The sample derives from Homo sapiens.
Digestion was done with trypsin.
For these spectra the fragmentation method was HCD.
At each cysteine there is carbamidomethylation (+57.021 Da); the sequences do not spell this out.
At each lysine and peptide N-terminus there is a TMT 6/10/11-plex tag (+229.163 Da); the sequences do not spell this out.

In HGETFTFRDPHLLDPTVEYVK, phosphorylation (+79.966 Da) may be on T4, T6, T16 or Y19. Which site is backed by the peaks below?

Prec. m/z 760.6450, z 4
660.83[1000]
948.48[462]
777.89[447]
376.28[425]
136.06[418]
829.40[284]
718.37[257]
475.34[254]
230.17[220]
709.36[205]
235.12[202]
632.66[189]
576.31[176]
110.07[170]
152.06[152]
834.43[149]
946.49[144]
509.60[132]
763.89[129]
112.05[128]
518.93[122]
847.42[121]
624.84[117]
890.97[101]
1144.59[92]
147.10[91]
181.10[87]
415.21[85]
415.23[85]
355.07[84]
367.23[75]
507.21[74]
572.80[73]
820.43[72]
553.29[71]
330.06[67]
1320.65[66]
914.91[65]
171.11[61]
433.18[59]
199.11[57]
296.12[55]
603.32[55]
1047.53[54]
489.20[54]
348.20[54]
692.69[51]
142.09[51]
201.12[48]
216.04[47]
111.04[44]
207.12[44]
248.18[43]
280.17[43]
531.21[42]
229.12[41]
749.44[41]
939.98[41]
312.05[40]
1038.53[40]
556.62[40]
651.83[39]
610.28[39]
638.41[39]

Agreement with y3 at 718.37, y4 at 847.42 and y5 at 946.49 is found for Y19 but not for T16. A fit to b9^2 at 660.83, b11^2 at 777.89 and b14^2 at 948.48 is obtained with Y19 and not with T6. Putting the modification on Y19 matches b9^2 at 660.83, b11^2 at 777.89 and b14^2 at 948.48; putting it on T4 does not. The peptide is HGETFTFRDPHLLDPTVEY[+79.9663]VK; the site is Y19.

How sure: secure, 99%
Peak identities: {"110.07": "H immonium", "171.11": "int. PT-CO", "181.10": "int. PT-H2O", "199.11": "int. PT", "201.12": "int. TV", "207.12": "int. PH-CO", "216.04": "Y(ph) immonium", "229.12": "int. LD", "230.17": "intact tag", "235.12": "int. PH", "348.20": "int. PHL", "367.23": "b1", "376.28": "y1", "415.21": "y4-H2O^2", "475.34": "y2", "518.93": "b11^3", "553.29": "b3", "556.62": "b12^3", "572.80": "y7^2", "576.31": "int. PHLLD", "603.32": "b8^2", "632.66": "b14^3", "651.83": "b9-H2O^2", "660.83": "b9^2", "709.36": "b10^2", "718.37": "y3", "777.89": "b11^2", "829.40": "y4-H2O", "834.43": "b12^2", "847.42": "y4", "890.97": "b13^2", "939.98": "b14-NH3^2", "946.49": "y5", "948.48": "b14^2", "1038.53": "b16-H2O^2", "1047.53": "y6", "1144.59": "y7", "1320.65": "b9"}